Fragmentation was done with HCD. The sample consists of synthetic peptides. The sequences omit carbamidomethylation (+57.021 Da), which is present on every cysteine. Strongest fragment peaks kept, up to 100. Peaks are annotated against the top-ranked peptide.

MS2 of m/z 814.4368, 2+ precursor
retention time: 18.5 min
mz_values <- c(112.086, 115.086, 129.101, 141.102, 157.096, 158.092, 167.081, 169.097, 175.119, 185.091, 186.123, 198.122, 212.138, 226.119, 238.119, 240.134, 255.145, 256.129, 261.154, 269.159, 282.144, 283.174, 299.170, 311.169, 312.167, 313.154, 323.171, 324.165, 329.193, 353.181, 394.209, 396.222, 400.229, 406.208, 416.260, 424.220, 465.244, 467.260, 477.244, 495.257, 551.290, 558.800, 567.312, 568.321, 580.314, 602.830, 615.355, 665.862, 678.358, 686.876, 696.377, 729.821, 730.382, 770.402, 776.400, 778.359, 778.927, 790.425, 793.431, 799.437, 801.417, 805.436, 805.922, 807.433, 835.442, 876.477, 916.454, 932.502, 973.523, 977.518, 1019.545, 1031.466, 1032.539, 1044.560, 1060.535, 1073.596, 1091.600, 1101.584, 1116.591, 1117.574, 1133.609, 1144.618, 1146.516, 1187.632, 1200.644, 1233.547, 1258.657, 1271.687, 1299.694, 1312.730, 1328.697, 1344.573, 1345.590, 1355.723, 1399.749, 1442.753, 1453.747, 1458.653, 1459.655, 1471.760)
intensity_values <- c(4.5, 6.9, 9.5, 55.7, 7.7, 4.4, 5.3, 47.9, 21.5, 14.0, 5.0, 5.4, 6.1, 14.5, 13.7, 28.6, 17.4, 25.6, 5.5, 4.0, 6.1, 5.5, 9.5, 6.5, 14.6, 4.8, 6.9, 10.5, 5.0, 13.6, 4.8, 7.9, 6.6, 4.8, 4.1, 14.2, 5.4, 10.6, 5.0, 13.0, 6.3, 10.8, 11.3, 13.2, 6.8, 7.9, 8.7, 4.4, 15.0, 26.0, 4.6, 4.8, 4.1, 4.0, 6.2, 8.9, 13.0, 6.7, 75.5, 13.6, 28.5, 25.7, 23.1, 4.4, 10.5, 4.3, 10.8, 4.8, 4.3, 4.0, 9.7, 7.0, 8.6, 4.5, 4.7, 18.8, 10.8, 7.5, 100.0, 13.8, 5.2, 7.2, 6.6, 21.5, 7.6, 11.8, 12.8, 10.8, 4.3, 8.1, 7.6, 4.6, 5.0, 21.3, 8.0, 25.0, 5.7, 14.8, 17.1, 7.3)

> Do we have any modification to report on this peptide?
No modification to report.

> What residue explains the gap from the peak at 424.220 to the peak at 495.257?
The match is alanine (A): gap 71.037, residue mass 71.037.

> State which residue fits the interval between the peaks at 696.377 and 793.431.
The gap amounts to 97.054; the matching residue is proline (P) at residue mass 97.053.

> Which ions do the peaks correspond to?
{"175.119": "y1", "329.193": "y3", "400.229": "y4", "568.321": "y6", "696.377": "y8", "793.431": "y9", "1133.609": "y12", "567.312": "y12(2+)", "602.830": "y13(2+)", "686.876": "y15(2+)", "730.382": "y16(2+)", "778.927": "y17(2+)", "169.097": "b2", "256.129": "b3", "353.181": "b4", "424.220": "b5", "495.257": "b6", "835.442": "b9", "932.502": "b10", "1299.694": "b15", "1453.747": "b17", "158.092": "y1-17", "255.145": "y2-17", "312.167": "y3-17", "551.290": "y6-17", "776.400": "y9-17", "1019.545": "y11-17", "1116.591": "y12-17", "558.800": "y12-17(2+)", "1187.632": "y13-17", "1258.657": "y14-17", "1355.723": "y15-17", "678.358": "y15-17(2+)", "1442.753": "y16-17", "770.402": "y17-17(2+)", "238.119": "b3-18", "406.208": "b5-18", "477.244": "b6-18", "141.102": "a2", "396.222": "a5", "467.260": "a6", "1271.687": "a15", "805.436": "parent-18(2+)", "805.922": "parent-17(2+)", "157.096": "int(PS-28)", "167.081": "int(PS-18)", "185.091": "int(PS)", "226.119": "int(PGA)", "240.134": "int(PAA)", "282.144": "int(PSP)", "311.169": "int(APAA)", "323.171": "int(PGAP)", "394.209": "int(PGAPA)", "465.244": "int(PGAPAA)", "112.086": "R-17 immonium"}

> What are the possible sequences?
1) APSPAAPSRPGAPAAGPR (prob. 0.99)

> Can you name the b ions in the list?
b2, b3, b4, b5, b6, b9, b10, b15 and b17.

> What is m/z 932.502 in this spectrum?
At m/z 932.502 the ion is b10, which denotes the first 10 residues (APSPAAPSRP), charge 1+.

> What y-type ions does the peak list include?
y1, y3, y4, y6, y8, y9, y12, y13, y15, y16 and y17.